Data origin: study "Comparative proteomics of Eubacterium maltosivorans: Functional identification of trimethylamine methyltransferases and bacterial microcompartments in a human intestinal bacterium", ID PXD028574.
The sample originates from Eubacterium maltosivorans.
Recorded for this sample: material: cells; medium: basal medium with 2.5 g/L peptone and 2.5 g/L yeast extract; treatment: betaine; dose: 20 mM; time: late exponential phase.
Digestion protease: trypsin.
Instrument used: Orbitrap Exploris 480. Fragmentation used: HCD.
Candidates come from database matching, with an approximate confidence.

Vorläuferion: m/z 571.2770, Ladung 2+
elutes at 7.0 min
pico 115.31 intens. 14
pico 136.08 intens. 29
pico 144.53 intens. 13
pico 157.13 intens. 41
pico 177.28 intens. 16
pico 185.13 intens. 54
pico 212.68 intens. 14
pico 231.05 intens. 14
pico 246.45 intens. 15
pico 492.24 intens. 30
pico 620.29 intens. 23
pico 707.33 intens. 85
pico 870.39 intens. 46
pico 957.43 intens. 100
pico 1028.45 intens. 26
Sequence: LASYSQESTR 99%
PTMs: none | Elemental formula: C47H76N14O19 | Matched intensity: 84% | Bonds covered: 6 of 9 | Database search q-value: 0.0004 | Organism: Eubacterium maltosivorans | Observed mass: 1140.539 Da | Residues whose order the peaks leave open: E7-R10
Peak labels: 136.08 = immonium Y; 157.13 = a2; 185.13 = b2; 492.24 = y4; 620.29 = y5; 707.33 = y6; 870.39 = y7; 957.43 = y8; 1028.45 = y9